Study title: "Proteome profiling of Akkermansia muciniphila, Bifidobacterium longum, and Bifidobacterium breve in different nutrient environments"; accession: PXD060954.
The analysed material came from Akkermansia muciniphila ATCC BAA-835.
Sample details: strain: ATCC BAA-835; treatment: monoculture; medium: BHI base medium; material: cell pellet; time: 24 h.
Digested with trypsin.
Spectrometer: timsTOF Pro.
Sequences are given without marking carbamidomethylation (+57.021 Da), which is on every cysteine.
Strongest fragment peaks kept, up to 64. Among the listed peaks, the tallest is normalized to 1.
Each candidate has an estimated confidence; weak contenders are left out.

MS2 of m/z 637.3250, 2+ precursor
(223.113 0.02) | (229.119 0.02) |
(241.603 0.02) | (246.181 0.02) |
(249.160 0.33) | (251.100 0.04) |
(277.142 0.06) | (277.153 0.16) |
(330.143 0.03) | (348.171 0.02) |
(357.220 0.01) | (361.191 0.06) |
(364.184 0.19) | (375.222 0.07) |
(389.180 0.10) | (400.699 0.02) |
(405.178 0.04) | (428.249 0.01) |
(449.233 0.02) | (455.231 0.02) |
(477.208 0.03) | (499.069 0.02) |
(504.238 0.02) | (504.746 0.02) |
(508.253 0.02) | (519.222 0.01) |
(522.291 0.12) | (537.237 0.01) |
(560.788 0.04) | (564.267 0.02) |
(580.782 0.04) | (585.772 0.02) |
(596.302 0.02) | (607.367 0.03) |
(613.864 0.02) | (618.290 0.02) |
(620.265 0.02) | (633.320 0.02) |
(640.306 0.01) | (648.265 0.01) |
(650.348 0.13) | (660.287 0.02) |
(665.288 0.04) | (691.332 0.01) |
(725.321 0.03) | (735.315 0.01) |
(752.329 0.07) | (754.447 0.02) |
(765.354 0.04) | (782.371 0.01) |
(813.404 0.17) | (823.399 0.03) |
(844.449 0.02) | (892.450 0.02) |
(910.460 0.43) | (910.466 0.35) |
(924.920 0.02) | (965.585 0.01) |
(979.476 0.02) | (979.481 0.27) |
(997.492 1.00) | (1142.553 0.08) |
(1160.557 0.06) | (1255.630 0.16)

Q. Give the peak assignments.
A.
246.181: y2
375.222: y3
522.291: y4
650.348: y5
813.404: y6
910.466: y7
997.492: y8
1160.557: y9
580.782: y9²⁺
277.153: b2
364.184: b3
633.320: y5-NH3
892.450: y7-H2O
979.481: y8-H2O
1142.553: y9-H2O
249.160: a2
229.119: int. EV
251.100: int. YS
389.180: int. PYQ
405.178: int. QFE
665.288: int. PYQFE

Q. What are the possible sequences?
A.
  LYSPYQFEVK 99%